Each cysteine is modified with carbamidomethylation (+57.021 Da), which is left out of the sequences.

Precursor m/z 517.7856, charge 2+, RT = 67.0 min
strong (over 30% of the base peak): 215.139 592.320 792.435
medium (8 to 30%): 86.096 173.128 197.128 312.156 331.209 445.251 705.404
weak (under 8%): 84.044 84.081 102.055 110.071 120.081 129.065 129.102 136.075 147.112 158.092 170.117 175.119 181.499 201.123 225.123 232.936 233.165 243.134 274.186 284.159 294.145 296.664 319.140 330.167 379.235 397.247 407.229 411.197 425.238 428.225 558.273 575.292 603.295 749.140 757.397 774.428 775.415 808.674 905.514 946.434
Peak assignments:
84.044 Imm-E-H2O
86.096 Imm-L/I
102.055 a1
120.081 Imm-F
158.092 y1-NH3
173.128 int. IS-CO
175.119 y1
201.123 int. IS
215.139 a2
225.123 b2-H2O
243.134 b2
274.186 y2
296.664 y5²⁺
312.156 b3-H2O
319.140 int. FNG
330.167 b3
331.209 y3
425.238 b4-H2O
428.225 y4-NH3
445.251 y4
575.292 y5-NH3
592.320 y5
705.404 y6
774.428 y7-H2O
775.415 y7-NH3
792.435 y7
905.514 y8
Putative peptide: EISLFNGVR
Confidence in the match: 0.99
PTMs: none
Calculated monoisotopic mass: 1033.5556 Da
Precursor error: +1.0 ppm
Matched intensity: 86%
Backbone bonds with an ion: 8 of 8
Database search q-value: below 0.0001
Protein: Helicase associated domain (Ha2) protein (TGME49_318440, A0A125YMN8)
Precursor neutral mass: 1033.557 Da
Stretches of unproven order: none

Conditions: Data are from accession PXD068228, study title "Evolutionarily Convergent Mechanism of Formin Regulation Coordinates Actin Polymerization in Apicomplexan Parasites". Sample: Toxoplasma gondii ME49. Recorded for this sample: strain: ME49; extract: in-gel tryptic digest. The digesting enzyme was trypsin. Mass spectrometer used: Orbitrap Eclipse.